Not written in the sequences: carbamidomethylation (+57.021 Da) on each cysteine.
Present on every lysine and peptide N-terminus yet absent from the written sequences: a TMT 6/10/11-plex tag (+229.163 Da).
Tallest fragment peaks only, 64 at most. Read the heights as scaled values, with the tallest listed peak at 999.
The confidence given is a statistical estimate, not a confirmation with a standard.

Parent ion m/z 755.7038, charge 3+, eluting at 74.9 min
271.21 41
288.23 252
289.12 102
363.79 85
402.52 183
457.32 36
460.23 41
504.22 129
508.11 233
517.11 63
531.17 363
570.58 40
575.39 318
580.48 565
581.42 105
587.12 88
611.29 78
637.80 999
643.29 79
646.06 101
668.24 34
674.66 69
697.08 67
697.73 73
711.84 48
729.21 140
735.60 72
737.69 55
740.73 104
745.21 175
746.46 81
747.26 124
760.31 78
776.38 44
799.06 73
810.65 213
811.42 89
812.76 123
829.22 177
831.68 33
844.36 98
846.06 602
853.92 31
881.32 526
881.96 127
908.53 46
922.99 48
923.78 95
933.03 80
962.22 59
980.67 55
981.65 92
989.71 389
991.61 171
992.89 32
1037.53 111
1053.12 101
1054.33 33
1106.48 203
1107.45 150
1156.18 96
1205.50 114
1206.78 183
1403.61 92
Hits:
1. DDDSNFHVDFVVAATDLR (almost certain, 99%)
Mods: only the fixed ones | Molecular formula: C96[13C]4H150N25[15N]O34 | Monoisotopic mass: 2264.0912 Da | Precursor error: -0.7 ppm | Intensity explained: 60% | Bonds covered: 10 of 17 | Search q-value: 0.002 | Organism: Mus musculus | Residues whose order the peaks leave open: D1-D2, D3-N5, F6-H7, T15-D16, L17-R18
Ion assignments: y2 288.23; y4 504.22; y5 575.39; y8 844.36; y9 991.61; y10 1106.48; y11 1205.50; b2 460.23; b5 776.38; b7++ 531.17; b8++ 580.48; b9++ 637.80; b12++ 810.65; b14++ 881.32; b16++ 989.71; y2-NH3 271.21; b10-H2O 1403.61; b15-H2O++ 922.99; b16-H2O++ 980.67; y7 or y13++ 745.21; y15++ or b13++ 846.06; y10 isotope 1107.45

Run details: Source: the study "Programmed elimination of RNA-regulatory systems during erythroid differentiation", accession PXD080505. Species listed for the study: Homo sapiens and Mus musculus. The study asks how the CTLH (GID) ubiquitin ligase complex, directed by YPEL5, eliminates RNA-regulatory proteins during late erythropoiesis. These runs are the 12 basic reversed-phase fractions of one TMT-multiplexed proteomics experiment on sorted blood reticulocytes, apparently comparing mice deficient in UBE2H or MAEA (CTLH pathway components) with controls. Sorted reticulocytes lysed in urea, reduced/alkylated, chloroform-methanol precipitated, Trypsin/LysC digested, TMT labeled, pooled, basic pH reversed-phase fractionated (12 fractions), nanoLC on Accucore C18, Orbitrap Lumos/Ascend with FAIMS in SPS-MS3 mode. Conditions of this sample: material: sorted blood reticulocytes; method: TMT multiplexed, SPS-MS3 with FAIMS; fraction: BPRP fraction 09. Enzymatic digestion was performed using trypsin. Acquired with CID fragmentation. The fragment scans are low resolution (about ±0.5 m/z).